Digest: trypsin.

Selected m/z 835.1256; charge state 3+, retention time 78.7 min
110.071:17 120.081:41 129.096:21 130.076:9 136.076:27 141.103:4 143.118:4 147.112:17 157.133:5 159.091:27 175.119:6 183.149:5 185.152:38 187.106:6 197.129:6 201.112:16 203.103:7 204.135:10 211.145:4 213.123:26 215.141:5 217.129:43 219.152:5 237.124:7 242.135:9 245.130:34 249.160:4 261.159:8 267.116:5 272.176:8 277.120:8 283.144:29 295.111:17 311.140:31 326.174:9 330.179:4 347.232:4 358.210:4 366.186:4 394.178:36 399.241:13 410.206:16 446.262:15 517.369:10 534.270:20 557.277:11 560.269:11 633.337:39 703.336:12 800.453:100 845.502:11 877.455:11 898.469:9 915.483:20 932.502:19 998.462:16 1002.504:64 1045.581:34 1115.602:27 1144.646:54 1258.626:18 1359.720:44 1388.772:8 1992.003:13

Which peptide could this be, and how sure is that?
VIWIPHVEAVPFISDPSGILEGK (firm, 99%)

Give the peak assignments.
110.071 immonium H; 120.081 immonium F; 147.112 y1; 159.091 immonium W; 183.149 internal-IP-CO; 187.106 y2-NH3; 197.129 internal-VP; 204.135 y2; 211.145 internal-IP; 245.130 internal-PF; 261.159 internal-FI; 358.210 internal-PFI; 399.241 b3; 446.262 y4; 534.270 internal-PHVEA; 560.269 internal-PFISD; 633.337 internal-PHVEAV; 800.453 y8; 845.502 b7; 898.469 y9-NH3; 915.483 y9; 1002.504 y10; 1045.581 b9; 1115.602 y11; 1144.646 b10; 1359.720 y13; 1388.772 b12